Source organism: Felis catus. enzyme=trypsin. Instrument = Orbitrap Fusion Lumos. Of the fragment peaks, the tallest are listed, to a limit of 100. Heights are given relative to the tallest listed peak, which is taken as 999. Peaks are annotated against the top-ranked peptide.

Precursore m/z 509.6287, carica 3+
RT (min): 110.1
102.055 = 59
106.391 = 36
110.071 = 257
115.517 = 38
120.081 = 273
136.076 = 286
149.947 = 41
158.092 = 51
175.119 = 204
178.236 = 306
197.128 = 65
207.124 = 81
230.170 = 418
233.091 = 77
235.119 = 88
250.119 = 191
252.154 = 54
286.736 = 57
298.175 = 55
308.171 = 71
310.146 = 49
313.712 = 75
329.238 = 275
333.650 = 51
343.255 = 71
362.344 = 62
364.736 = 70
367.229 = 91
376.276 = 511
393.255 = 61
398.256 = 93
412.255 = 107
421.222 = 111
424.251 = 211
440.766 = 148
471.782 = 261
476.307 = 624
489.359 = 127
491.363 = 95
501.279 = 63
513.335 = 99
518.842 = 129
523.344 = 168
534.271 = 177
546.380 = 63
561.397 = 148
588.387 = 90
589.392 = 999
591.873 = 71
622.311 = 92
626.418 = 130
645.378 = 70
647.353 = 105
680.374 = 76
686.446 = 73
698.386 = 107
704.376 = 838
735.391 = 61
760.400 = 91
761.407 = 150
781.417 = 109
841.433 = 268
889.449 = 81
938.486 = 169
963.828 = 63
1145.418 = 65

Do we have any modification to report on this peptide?
Affirmative: a TMT 6/10/11-plex tag on the N-terminus.

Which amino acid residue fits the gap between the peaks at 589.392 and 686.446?
Taking the difference yields 97.054, in agreement with proline (P), residue mass 97.053.

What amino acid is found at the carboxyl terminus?
R, arginine.

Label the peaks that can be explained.
175.119 is y1, 534.271 is y4, 647.353 is y5, 704.376 is y6, 841.433 is y7, 421.222 is y7++, 938.486 is y8, 329.238 is b1, 476.307 is b2, 589.392 is b3, 686.446 is b4, 412.255 is b5++, 440.766 is b6++, 158.092 is y1-NH3, 561.397 is a3, 207.124 is PH-CO internal, 235.119 is PH internal, 308.171 is HGL internal, 110.071 is imm. H, 120.081 is imm. F, 230.170 is intact tag

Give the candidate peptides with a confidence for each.
(tmt)-VFIPHGLIMDR (prob. 0.99)

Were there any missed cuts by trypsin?
No site was missed.

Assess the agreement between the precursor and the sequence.
Calculated m/z: 509.6287; error: 0.0 ppm.